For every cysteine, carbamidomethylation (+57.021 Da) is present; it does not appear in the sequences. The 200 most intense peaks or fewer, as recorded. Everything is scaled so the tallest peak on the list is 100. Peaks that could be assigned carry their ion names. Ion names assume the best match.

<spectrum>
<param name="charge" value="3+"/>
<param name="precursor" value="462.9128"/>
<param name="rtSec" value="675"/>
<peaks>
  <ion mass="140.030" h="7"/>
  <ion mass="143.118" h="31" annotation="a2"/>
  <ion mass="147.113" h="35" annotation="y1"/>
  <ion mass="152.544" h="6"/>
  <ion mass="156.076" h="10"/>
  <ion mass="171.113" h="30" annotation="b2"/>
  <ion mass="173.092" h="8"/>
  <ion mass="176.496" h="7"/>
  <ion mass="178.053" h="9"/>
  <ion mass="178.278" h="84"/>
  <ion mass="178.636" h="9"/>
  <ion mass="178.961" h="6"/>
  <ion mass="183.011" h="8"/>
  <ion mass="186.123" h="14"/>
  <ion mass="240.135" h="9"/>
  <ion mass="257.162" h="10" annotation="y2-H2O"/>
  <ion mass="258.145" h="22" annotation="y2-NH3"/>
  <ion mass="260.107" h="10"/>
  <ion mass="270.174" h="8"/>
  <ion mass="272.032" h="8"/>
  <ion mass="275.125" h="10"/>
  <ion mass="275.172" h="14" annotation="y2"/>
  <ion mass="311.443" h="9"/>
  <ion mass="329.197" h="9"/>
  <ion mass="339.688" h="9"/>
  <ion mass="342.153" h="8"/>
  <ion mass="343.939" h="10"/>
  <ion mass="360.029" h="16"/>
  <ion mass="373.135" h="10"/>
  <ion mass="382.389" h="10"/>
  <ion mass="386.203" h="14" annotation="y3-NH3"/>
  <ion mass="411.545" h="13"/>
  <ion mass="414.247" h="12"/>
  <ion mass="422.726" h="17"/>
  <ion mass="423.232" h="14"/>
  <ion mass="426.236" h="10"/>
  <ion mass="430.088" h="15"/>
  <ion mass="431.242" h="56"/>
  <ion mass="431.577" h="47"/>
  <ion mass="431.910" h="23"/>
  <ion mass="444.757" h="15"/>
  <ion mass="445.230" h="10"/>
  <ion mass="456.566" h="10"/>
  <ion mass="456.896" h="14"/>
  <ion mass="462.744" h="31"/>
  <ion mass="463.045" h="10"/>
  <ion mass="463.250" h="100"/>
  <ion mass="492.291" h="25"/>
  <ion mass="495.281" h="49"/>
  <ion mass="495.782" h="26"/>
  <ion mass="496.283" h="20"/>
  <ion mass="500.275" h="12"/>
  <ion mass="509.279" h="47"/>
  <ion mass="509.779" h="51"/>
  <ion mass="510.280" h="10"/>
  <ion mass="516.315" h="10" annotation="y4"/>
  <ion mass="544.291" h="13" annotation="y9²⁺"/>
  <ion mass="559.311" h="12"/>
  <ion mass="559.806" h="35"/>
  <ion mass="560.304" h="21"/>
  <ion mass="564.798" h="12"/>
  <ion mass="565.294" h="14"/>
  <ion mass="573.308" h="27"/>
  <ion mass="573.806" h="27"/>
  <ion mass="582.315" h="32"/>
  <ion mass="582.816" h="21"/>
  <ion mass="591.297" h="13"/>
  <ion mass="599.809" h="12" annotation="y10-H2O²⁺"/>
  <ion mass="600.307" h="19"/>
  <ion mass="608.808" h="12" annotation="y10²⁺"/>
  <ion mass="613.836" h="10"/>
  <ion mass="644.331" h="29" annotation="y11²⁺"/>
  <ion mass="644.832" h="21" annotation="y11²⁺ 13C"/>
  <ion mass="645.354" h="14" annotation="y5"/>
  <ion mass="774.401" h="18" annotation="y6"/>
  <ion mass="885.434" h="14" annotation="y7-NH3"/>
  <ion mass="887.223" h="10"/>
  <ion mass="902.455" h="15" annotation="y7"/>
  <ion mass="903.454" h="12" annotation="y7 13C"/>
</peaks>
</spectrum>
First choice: VAEGKQEEIQQK (99%)
PTMs: none | Theoretical neutral mass: 1385.7151 Da | Intensity explained: 22% | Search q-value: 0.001 | Precursor neutral mass: 1385.717 Da

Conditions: Organisms in this study: Homo sapiens and Mus musculus. Sample details: genotype: JMJD5 wild type. Proteolysis was carried out with trypsin. Mass spectrometer Orbitrap Fusion Lumos, fragmentation HCD.